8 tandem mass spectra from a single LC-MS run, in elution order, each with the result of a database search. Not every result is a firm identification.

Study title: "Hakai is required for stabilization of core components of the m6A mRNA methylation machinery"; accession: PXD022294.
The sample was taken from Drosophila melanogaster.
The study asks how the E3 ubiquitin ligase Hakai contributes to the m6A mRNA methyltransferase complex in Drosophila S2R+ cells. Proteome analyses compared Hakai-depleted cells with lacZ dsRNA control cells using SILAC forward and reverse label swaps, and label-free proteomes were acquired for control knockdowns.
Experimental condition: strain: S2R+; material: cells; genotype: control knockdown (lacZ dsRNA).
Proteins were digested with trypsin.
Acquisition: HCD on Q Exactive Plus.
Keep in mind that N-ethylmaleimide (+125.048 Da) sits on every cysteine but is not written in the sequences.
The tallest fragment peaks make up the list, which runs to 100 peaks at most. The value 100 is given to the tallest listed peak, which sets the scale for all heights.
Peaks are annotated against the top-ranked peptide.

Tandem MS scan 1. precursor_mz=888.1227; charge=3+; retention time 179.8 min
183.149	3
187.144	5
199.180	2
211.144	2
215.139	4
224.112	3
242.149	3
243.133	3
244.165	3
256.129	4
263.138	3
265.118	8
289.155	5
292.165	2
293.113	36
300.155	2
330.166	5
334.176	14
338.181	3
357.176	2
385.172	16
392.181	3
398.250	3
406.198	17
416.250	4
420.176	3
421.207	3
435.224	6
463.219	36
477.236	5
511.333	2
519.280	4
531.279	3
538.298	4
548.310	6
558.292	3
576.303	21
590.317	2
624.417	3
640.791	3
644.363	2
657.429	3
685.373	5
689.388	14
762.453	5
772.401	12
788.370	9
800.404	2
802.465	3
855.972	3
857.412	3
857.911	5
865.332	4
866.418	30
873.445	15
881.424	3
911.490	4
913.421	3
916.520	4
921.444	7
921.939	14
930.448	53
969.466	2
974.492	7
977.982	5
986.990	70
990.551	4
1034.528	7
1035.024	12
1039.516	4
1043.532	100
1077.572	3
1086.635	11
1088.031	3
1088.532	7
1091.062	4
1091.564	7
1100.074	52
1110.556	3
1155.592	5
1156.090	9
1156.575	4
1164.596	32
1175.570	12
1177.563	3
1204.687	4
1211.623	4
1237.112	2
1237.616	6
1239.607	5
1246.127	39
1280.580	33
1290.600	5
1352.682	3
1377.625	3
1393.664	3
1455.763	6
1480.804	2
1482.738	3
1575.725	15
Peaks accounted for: 338.181 [y2+ +YR], 538.298 [y4+ +SL], 685.373 [y5+ +F], 772.401 [y6+ +S], 873.445 [y7+ +T], 974.492 [y8+ +T], 1088.532 [y9+ +N], 1175.570 [y10+ +S], 1290.600 [y11+ +D], 1377.625 [y12+ +S], 1575.725 [y14+ +PT], 788.370 [y14++], 866.418 [y15++ +R], 930.448 [y16++ +Q], 986.990 [y17++ +L], 1043.532 [y18++ +I], 1100.074 [y19++ +I], 1164.596 [y20++ +E], 1246.127 [y21++ +Y], 334.176 [b3+ +AVY], 463.219 [b4+ +E], 576.303 [b5+ +I], 689.388 [b6+ +I], 802.465 [b7+ +L], 1086.635 [b9+ +QR], 857.412 [y15-H2O++], 857.911 [y15-NH3++], 921.444 [y16-H2O++], 921.939 [y16-NH3++], 977.982 [y17-H2O++], 1034.528 [y18-H2O++], 1035.024 [y18-NH3++], 1091.062 [y19-H2O++], 1091.564 [y19-NH3++], 1155.592 [y20-H2O++], 1156.090 [y20-NH3++], 1237.112 [y21-H2O++], 1237.616 [y21-NH3++], 558.292 [b5-H2O+], 435.224 [a4+], 548.310 [a5+], 215.139 [internal EI-CO], 242.149 [internal LQ], 243.133 [internal EI], 263.138 [internal VY], 265.118 [internal YE-CO], 293.113 [internal YE], 392.181 [internal VYE], 398.250 [internal LQR], 406.198 [internal YEI], 511.333 [internal ILQR], 519.280 [internal YEII]
Candidate: AVYEIILQRPTSDSNTTSFSLYR via the M+1 peak (confidence 99%)
Order taken from the database: A1-V2, P10-T11, S20-L21, Y22-R23

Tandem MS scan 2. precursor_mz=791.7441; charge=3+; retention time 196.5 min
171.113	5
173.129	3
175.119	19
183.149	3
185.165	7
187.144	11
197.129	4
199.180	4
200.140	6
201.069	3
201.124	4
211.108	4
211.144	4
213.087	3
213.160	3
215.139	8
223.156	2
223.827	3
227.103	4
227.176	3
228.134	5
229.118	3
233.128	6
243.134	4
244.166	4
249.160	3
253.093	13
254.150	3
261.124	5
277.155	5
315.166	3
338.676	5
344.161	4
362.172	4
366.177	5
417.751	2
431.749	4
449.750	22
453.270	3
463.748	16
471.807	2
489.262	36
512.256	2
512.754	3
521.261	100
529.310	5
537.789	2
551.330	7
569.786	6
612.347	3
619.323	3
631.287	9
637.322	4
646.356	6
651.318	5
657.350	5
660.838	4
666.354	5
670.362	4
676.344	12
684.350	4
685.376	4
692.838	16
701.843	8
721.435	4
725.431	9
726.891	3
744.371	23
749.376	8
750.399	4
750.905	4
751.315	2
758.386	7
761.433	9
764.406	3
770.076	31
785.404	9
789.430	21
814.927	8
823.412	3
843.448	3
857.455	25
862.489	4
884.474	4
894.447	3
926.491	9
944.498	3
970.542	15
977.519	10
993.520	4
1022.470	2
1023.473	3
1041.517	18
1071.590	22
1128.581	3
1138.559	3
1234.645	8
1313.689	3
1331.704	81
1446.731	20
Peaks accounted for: 175.119 [y1+ +R], 631.287 [y4+ +CLD], 744.371 [y5+ +I], 857.455 [y6+ +I], 970.542 [y7+ +L], 1071.590 [y8+ +T], 1234.645 [y9+ +Y], 1331.704 [y10+ +P], 666.354 [y10++], 1446.731 [y11+ +D], 529.310 [b5+], 676.344 [b6+ +M(+15.99)], 338.676 [b6++], 789.430 [b7+ +L], 926.491 [b8+ +H], 463.748 [b8++], 1041.517 [b9+ +D], 521.261 [b9++], 1138.559 [b10+ +P], 569.786 [b10++], 651.318 [b11++ +Y], 701.843 [b12++ +T], 758.386 [b13++ +L], 814.927 [b14++ +I], 1313.689 [y10-H2O+], 657.350 [y10-H2O++], 612.347 [b6-CH4SO+], 725.431 [b7-CH4SO+], 862.489 [b8-CH4SO+], 977.519 [b9-CH4SO+], 512.256 [b9-H2O++], 692.838 [b12-H2O++], 749.376 [b13-H2O++], 761.433 [a7+], 770.076 [precursor-CH4SO+++], 785.404 [precursor-H2O+++], 187.144 [internal TL-CO], 197.129 [internal TL-H2O], 199.180 [internal LI-CO], 201.124 [internal LD-CO], 213.087 [internal DP], 215.139 [internal TL], 227.176 [internal LI], 229.118 [internal LD], 233.128 [internal PY-CO], 253.093 [internal HD], 261.124 [internal PY], 344.161 [internal TLM(+15.99)-H2O], 362.172 [internal TLM(+15.99)], 366.177 [internal LHD], 512.754 [b9-H2O++ 13C]
Candidate: RASTLM(+15.99)LHDPYTLIICLDR via the M+1 peak (confidence 99%)
Species: Drosophila melanogaster | Order taken from the database: R1-L5, C16-D18

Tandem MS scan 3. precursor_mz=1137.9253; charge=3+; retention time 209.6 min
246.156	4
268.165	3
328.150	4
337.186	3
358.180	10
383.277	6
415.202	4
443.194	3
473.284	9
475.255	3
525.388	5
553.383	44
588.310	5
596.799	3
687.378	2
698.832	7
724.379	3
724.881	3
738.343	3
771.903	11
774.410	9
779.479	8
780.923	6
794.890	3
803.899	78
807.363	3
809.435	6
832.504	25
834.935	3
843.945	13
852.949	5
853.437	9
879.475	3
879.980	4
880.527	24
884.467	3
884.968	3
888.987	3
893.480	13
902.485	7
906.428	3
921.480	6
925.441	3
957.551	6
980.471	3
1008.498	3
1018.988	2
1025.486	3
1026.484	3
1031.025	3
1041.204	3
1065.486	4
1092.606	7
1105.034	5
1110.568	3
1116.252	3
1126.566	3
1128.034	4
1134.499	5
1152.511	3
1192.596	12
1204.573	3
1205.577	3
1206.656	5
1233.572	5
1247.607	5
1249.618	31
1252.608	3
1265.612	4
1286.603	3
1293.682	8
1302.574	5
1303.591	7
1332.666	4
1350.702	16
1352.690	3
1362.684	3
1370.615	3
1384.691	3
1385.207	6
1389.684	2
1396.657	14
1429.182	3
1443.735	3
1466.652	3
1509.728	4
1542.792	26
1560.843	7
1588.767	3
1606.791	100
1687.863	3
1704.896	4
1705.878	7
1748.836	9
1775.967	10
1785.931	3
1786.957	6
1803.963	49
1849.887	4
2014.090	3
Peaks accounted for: 246.156 [y2+ +AR], 473.284 [y4+ +NI], 588.310 [y5+ +D], 687.378 [y6+ +V], 774.410 [y7+ +S], 921.480 [y8+ +F], 1192.596 [y11+ +PSS], 596.799 [y11++], 1249.618 [y12+ +G], 1396.657 [y13+ +M(+15.99)], 698.832 [y13++], 1509.728 [y14+ +I], 1606.791 [y15+ +P], 803.899 [y15++], 853.437 [y16++ +V], 1265.612 [y25++], 1429.182 [y28++ +PET], 383.277 [b3+ +RIL], 553.383 [b5+ +GL], 779.479 [b7+ +PE], 880.527 [b8+ +T], 1092.606 [b10+ +PD], 1206.656 [b11+ +N], 1293.682 [b12+ +S], 1350.702 [b13+ +G], 724.379 [b14++ +P], 1560.843 [b15+ +L], 780.923 [b15++], 809.435 [b16++ +G], 1704.896 [b17+ +S], 852.949 [b17++], 1803.963 [b18+ +V], 902.485 [b18++], 2014.090 [b20+ +PI], 1542.792 [y15-CH4SO+], 1588.767 [y15-H2O+], 771.903 [y15-CH4SO++], 794.890 [y15-H2O++], 1687.863 [b17-NH3+], 843.945 [b17-H2O++], 893.480 [b18-H2O++], 525.388 [a5+], 1775.967 [a18+], 268.165 [internal GLP], 328.150 [internal PET], 358.180 [internal PIM(+15.99)], 415.202 [internal PIM(+15.99)G], 724.881 [b14++ 13C]
Candidate: RILGLPETPDNSGPLGSVPIM(+15.99)GPSSFSVDNIAR via the M+2 peak (confidence 99%)
Species: Drosophila melanogaster | Order taken from the database: R1-L3, G4-L5, P6-E7, P9-D10, P23-S25, N30-I31, A32-R33

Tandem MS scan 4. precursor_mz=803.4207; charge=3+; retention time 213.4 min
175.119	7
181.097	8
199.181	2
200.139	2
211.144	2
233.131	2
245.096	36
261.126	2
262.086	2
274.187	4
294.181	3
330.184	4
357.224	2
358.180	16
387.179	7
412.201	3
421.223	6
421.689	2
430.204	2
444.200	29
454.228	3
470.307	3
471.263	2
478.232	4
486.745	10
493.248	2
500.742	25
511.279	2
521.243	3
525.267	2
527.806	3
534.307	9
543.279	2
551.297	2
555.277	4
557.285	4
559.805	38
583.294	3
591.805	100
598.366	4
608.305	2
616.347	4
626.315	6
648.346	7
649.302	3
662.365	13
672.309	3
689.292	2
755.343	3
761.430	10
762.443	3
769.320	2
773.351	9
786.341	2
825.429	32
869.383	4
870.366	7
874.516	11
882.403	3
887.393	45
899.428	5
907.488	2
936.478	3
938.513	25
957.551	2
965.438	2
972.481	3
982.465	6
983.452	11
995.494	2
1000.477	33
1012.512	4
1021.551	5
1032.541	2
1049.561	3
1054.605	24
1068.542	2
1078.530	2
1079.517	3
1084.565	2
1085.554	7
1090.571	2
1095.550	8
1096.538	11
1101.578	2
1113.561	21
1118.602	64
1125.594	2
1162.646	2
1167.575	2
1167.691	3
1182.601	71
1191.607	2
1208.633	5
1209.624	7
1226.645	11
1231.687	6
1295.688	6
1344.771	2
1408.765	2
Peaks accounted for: 175.119 [y1+ +R], 274.187 [y2+ +V], 1085.554 [y8+], 543.279 [y8++], 1182.601 [y9+ +P], 591.805 [y9++], 1295.688 [y10+ +L], 648.346 [y10++], 1408.765 [y11+ +L], 761.430 [y12++ +L], 555.277 [b5+], 626.315 [b6+ +A], 773.351 [b7+ +M(+15.99)], 887.393 [b8+ +N], 1000.477 [b9+ +L], 1113.561 [b10+ +L], 1226.645 [b11+ +L], 583.294 [y9-NH3++], 181.097 [b2-H2O+], 294.181 [b3-H2O+], 608.305 [b6-H2O+], 755.343 [b7-H2O+], 869.383 [b8-H2O+], 870.366 [b8-NH3+], 936.478 [b9-CH4SO+], 982.465 [b9-H2O+], 983.452 [b9-NH3+], 1049.561 [b10-CH4SO+], 1095.550 [b10-H2O+], 1096.538 [b10-NH3+], 1162.646 [b11-CH4SO+], 1208.633 [b11-H2O+], 1209.624 [b11-NH3+], 972.481 [a9+], 211.144 [internal PL], 262.086 [internal M(+15.99)N], 454.228 [internal PLNE], 525.267 [internal PLNEA]
Candidate: TPLNEAM(+15.99)NLLLPM(+31.99)IYQLMVR (confidence 45%); else TPLNEAM(+15.99)NLLLPMIYQLM(+31.99)VR (confidence 40%)
Species: Drosophila melanogaster

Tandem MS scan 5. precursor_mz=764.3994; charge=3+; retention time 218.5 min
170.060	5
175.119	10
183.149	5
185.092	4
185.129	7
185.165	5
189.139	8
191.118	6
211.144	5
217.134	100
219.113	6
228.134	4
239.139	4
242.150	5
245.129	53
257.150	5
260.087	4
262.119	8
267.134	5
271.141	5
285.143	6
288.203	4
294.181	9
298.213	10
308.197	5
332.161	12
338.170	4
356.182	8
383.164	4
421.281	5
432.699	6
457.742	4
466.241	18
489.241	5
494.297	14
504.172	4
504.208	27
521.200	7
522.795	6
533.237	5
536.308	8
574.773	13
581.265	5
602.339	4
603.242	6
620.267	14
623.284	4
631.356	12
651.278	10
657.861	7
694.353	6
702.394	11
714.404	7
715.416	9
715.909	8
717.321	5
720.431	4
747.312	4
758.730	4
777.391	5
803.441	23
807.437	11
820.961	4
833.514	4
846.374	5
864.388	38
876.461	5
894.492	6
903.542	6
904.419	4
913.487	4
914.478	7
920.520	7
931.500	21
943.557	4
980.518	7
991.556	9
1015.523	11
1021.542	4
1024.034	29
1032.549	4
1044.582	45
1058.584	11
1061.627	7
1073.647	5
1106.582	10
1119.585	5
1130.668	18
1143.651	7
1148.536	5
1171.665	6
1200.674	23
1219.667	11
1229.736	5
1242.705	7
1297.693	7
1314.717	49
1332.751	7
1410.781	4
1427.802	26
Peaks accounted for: 294.181 [y2+ +FK], 494.297 [y4+ +SL], 631.356 [y5+ +H], 702.394 [y6+ +A], 803.441 [y7+ +T], 931.500 [y8+ +Q], 1044.582 [y9+ +L], 522.795 [y9++], 1143.651 [y10+ +V], 1200.674 [y11+ +G], 1314.717 [y12+ +N], 657.861 [y12++], 1427.802 [y13+ +I], 714.404 [y13++], 820.961 [y15++ +NV], 894.492 [y16++ +F], 980.518 [y18++ +GD], 1024.034 [y19++ +S], 245.129 [b2+ +(+26.02)-FA], 332.161 [b3+ +S], 504.208 [b5+ +GD], 651.278 [b6+ +F], 864.388 [b8+ +NV], 1148.536 [b11+ +ING], 239.139 [y4-NH3++], 913.487 [y8-H2O+], 914.478 [y8-NH3+], 457.742 [y8-NH3++], 1297.693 [y12-NH3+], 1410.781 [y13-NH3+], 1015.523 [y19-NH3++], 747.312 [b7-H2O+], 846.374 [b8-H2O+], 217.134 [a2+], 623.284 [a6+], 758.730 [precursor-NH3+++], 228.134 [internal IN], 242.150 [internal LQ], 260.087 [internal SGD], 262.119 [internal FN], 271.141 [internal NGV]
Candidate: (+26.02)-FASGDFNVINGVLQTAHSLFK (confidence 70%)

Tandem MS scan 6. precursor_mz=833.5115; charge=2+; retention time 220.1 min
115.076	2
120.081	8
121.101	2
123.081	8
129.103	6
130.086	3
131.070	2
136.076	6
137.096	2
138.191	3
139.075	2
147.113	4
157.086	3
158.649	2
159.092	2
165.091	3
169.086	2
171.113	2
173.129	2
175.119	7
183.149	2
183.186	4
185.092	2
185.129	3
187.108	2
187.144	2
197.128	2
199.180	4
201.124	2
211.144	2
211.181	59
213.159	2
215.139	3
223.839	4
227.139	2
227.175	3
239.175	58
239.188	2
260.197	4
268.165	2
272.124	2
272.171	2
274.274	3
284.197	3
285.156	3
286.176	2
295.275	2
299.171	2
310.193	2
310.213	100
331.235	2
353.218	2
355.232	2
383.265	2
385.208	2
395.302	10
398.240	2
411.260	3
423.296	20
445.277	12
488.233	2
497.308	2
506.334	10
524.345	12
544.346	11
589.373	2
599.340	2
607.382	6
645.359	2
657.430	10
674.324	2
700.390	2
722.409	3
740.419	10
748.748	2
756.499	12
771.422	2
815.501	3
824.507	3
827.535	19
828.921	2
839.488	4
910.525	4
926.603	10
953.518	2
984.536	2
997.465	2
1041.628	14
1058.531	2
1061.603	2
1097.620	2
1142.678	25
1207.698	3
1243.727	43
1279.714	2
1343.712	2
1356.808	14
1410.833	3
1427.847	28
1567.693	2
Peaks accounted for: 147.113 [y1+ +K], 260.197 [y2+ +I], 331.235 [y3+ +A], 445.277 [y4+ +N], 544.346 [y5+ +V], 657.430 [y6+ +I], 756.499 [y7+ +V], 827.535 [y8+ +A], 926.603 [y9+ +V], 1041.628 [y10+ +D], 1142.678 [y11+ +T], 1243.727 [y12+ +T], 1356.808 [y13+ +L], 1427.847 [y14+ +A], 239.175 [b2+ +(+26.02)-VL], 310.213 [b3+ +A], 423.296 [b4+ +L], 524.345 [b5+ +T], 740.419 [b7+ +TD], 839.488 [b8+ +V], 910.525 [b9+ +A], 129.103 [y1-H2O+], 130.086 [y1-NH3+], 1410.833 [y14-NH3+], 506.334 [b5-H2O+], 607.382 [b6-H2O+], 722.409 [b7-H2O+], 211.181 [a2+], 395.302 [a4+], 824.507 [precursor-H2O++], 171.113 [internal VA], 185.129 [internal LA], 187.144 [internal LT-CO], 197.128 [internal LT-H2O], 213.159 [internal VI], 215.139 [internal LT], 268.165 [internal ALT-H2O], 284.197 [internal AVI], 285.156 [internal VNA], 286.176 [internal ALT], 299.171 [internal NAI], 383.265 [internal VAVI], 385.208 [internal DVAV], 398.240 [internal IVNA]
Candidate: (+26.02)-VLALTTDVAVIVNAIK (confidence 85%)
Precursor mass error: +0.5 ppm | Order taken from the database: V1-L2

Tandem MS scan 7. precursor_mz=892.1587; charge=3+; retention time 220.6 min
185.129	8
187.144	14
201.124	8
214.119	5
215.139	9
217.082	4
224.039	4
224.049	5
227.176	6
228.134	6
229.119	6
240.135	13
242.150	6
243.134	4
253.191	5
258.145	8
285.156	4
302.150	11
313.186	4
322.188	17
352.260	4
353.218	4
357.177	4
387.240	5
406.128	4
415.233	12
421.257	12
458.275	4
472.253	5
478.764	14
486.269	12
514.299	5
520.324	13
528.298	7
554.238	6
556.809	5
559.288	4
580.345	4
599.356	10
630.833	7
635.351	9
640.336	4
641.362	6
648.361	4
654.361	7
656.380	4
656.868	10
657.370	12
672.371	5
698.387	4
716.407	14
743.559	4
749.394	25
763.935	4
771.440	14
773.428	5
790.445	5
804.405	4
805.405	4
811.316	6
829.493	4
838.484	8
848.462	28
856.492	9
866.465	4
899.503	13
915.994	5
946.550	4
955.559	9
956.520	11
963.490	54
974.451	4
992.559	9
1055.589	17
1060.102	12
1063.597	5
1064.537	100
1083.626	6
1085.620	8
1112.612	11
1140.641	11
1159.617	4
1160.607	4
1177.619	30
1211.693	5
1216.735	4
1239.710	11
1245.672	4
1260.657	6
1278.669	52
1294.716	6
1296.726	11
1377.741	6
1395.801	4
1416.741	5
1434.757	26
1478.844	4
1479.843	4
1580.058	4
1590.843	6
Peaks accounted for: 322.188 [y2+ +FR], 421.257 [y3+ +V], 520.324 [y4+ +V], 635.351 [y5+ +D], 749.394 [y6+ +N], 848.462 [y7+ +V], 963.490 [y8+ +D], 1064.537 [y9+ +T], 1177.619 [y10+ +L], 1278.669 [y11+ +T], 1377.741 [y12+ +V], 1434.757 [y13+ +G], 1590.843 [y15+ +GV], 185.129 [b2+ +AL], 486.269 [b5+ +PGF], 599.356 [b6+ +L], 656.380 [b7+ +G], 856.492 [b9+ +SL], 955.559 [b10+ +V], 1083.626 [b11+ +Q], 1140.641 [b12+ +G], 1239.710 [b13+ +V], 1296.726 [b14+ +G], 1395.801 [b15+ +V], 1159.617 [y10-H2O+], 1260.657 [y11-H2O+], 630.833 [y11-H2O++], 1416.741 [y13-H2O+], 838.484 [b9-H2O+], 1478.844 [b16-H2O+], 458.275 [a5+], 187.144 [internal TL-CO], 201.124 [internal SL], 214.119 [internal VN], 215.139 [internal TL], 217.082 [internal TD], 228.134 [internal VQ], 240.135 [internal LGS-H2O], 258.145 [internal LGS], 285.156 [internal VQG], 302.150 [internal PGF], 313.186 [internal GVGV], 415.233 [internal LPGF], 472.253 [internal PGFLG], 559.288 [internal PGFLGS], 1479.843 [b16-H2O+ 13C]
Candidate: ALPGFLGSLVQGVGVTLTDVNDVVFR via the M+1 peak (confidence 99%)
Species: Drosophila melanogaster | Order taken from the database: A1-L2, P3-F5, S8-L9, F25-R26

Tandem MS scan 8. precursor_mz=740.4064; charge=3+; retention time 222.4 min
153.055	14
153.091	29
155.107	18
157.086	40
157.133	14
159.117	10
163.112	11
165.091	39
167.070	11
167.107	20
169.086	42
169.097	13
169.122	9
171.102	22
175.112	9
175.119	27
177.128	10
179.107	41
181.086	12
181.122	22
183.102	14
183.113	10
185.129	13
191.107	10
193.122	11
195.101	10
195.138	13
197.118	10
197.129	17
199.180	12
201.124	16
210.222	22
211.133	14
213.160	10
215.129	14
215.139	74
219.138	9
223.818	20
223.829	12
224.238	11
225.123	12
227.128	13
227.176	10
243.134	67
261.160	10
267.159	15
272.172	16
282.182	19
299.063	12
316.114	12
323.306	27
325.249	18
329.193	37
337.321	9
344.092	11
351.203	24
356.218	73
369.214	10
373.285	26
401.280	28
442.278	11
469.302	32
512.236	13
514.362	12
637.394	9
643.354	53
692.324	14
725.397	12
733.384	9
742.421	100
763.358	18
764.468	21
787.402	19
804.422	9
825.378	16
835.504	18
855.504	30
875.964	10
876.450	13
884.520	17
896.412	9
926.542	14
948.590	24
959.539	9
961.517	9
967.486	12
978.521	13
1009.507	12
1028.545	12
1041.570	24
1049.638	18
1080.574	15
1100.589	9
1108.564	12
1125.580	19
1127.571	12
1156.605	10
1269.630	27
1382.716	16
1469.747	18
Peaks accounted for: 175.119 [y1+ +R], 272.172 [y2+ +P], 329.193 [y3+ +G], 442.278 [y4+ +L], 643.354 [y6+ +NS], 742.421 [y7+ +V], 855.504 [y8+ +I], 926.542 [y9+ +A], 1041.570 [y10+ +D], 1269.630 [y11+ +C], 1382.716 [y12+ +L], 1469.747 [y13+ +S], 875.964 [y16++ +PAL], 243.134 [b2+ +(+42.01)-SI], 356.218 [b3+ +L], 469.302 [b4+ +L], 637.394 [b6+ +PA], 725.397 [y7-NH3+], 225.123 [b2-H2O+], 215.139 [a2+], 282.182 [internal LPA], 369.214 [internal PALS]
Candidate: (+42.01)-SILLPALSLCDAIVNSLGPR (confidence 85%)
Precursor mass error: -2.6 ppm | Species: Drosophila melanogaster | Order taken from the database: S1-I2, P5-A6, N15-S16